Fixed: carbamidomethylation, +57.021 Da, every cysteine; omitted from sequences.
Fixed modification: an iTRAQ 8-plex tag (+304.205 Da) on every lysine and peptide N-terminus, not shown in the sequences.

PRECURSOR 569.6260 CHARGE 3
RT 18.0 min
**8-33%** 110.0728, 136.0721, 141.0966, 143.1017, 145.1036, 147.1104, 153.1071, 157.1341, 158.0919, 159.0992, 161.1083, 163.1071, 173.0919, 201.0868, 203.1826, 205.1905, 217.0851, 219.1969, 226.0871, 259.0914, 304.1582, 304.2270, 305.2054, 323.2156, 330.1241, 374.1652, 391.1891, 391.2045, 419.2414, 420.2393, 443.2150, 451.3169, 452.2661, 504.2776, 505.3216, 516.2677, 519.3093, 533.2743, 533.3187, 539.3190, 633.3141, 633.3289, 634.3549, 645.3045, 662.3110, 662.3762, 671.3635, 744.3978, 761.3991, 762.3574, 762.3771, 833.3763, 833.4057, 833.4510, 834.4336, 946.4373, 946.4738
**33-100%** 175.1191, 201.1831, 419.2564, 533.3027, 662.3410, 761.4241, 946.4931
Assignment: NNEVLAEEISER (very strong)
Monoisotopic mass: 1705.8789 Da
Explained intensity: 48%
Cleavages seen: 11 of 11
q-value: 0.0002
Precursor neutral mass: 1705.856 Da
What each peak is: 158.0919 y1-NH3+ | 173.0919 internal AE-CO | 175.1191 y1+ | 201.0868 internal AE | 217.0851 internal SE | 259.0914 internal EE | 304.1582 y2+ | 330.1241 internal AEE | 374.1652 y3-NH3+ | 391.1891 y3+ | 419.2564 b1+ | 443.2150 internal LAEE | 504.2776 y4+ | 505.3216 a2+ | 516.2677 b2-NH3+ | 533.3027 b2+ | 633.3141 y5+ | 634.3549 a3+ | 645.3045 b3-NH3+ | 662.3410 b3+ | 744.3978 b4-NH3+ | 761.3991 b4+ | 762.3574 y6+ | 833.4057 y7+ | 946.4931 y8+

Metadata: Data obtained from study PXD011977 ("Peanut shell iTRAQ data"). The sample was obtained from Arachis hypogaea. Proteomic identification and quantitation of peanut shells under different treatment conditions. Samples were iTRAQ-labelled, pooled into two multiplexed sets, and each set was separated into high-pH reversed-phase fractions analysed by LC-MS/MS. The digestion used trypsin. MS used: TripleTOF 5600.